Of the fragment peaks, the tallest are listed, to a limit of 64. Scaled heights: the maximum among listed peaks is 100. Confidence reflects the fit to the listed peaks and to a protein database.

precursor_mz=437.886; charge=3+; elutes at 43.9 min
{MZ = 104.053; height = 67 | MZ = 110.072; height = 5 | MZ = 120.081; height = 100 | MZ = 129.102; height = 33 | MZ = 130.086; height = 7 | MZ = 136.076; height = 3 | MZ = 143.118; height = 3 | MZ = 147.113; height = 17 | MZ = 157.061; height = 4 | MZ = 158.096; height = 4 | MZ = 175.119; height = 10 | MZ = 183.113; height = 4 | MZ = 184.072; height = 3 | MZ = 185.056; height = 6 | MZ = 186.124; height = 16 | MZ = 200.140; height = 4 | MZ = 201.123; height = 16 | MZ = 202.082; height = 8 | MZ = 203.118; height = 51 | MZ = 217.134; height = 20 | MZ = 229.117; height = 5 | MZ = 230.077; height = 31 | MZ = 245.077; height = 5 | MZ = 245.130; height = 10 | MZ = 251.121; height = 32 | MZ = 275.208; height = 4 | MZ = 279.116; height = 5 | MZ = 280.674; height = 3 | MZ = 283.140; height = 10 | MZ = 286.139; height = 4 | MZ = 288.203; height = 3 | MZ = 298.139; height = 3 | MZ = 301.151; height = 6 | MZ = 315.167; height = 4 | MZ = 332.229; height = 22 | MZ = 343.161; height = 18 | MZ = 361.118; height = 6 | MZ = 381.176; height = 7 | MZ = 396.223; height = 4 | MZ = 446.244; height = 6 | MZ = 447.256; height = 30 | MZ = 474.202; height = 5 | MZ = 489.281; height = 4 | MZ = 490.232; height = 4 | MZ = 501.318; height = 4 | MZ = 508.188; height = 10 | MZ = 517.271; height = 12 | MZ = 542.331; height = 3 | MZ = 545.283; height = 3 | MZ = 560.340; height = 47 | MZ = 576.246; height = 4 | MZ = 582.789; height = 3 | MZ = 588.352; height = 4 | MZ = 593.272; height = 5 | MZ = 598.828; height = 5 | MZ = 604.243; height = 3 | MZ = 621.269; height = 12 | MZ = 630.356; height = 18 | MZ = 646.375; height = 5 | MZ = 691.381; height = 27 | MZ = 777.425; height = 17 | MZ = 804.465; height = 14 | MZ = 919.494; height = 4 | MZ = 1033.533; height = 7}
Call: FMNN[Deamidated]LMIDGKK
Estimated probability: 0.85
Lower-ranked matches: FMN[Deamidated]NLMIDGKK (0.15)
The peaks do not settle the modification site.
Mods: deamidation on N4
Calculated monoisotopic mass: 1310.6363 Da
Cleavages seen: 10 of 10
From protein: Small ribosomal subunit protein uS7 (rpsG, A1B022)
Protein positions: 26-36
Precursor neutral mass: 1310.636 Da
Stretches of unproven order: none
Annotation (top candidate): 104.053 -> immonium M | 120.081 -> immonium F | 129.102 -> y1-H2O | 130.086 -> y1-NH3 | 147.113 -> y1 | 186.124 -> int GK | 201.123 -> int N[Deamidated]L-CO | 202.082 -> int NN[Deamidated]-CO | 229.117 -> int N[Deamidated]L | 230.077 -> int NN[Deamidated] | 245.130 -> int LM | 251.121 -> a2 | 275.208 -> y2 | 279.116 -> b2 | 280.674 -> y5++ | 286.139 -> int IDG | 301.151 -> int DGK | 332.229 -> y3 | 343.161 -> int NN[Deamidated]L | 361.118 -> int MNN[Deamidated] | 447.256 -> y4 | 474.202 -> int MNN[Deamidated]L | 508.188 -> b4 | 517.271 -> y9++ | 542.331 -> y5-H2O | 560.340 -> y5 | 582.789 -> y10++ | 593.272 -> a5 | 604.243 -> b5-NH3 | 621.269 -> b5 | 691.381 -> y6 | 804.465 -> y7 | 919.494 -> y8 | 1033.533 -> y9

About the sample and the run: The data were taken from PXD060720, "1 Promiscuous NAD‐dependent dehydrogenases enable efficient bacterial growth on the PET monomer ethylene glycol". The material is from Paracoccus denitrificans SD1. Conditions of this sample: material: cells. Digestion enzyme: trypsin. Fragmentation by HCD; spectra measured on Orbitrap Exploris 480.